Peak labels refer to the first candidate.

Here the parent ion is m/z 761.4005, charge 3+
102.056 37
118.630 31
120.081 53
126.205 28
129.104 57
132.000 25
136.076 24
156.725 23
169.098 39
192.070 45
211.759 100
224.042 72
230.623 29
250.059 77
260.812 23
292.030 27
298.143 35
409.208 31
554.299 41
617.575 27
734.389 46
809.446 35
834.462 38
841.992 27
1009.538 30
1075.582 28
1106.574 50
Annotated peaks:
mz,ion
129.104,y(1)-18
120.081,immonium F
1106.574,y(10)
734.389,b(7)
102.056,immonium E
298.143,internal-PAE
809.446,y(7)
409.208,y(3)
1009.538,y(9)
1075.582,b(10)
Sequences that fit:
- VVTHPAEVLETPAETVTVFDK, probability 90%
Modifications: none
Formula: C103H164N24O34
Precursor error: -2.0 ppm
Intensity explained: 37%
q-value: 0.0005
Protein match: Peptide deformylase 1 (defA, P94462)
Position in protein: 6-26
Order not shown by the fragments: V1-E7, V8-E10, A13-E14, T15-V18, F19-K21

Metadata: Taxonomy: Bacillus subtilis subsp. subtilis str. 168. Experimental condition: strain: 168. Protease for the digest: trypsin. Instrument for these spectra: Q Exactive.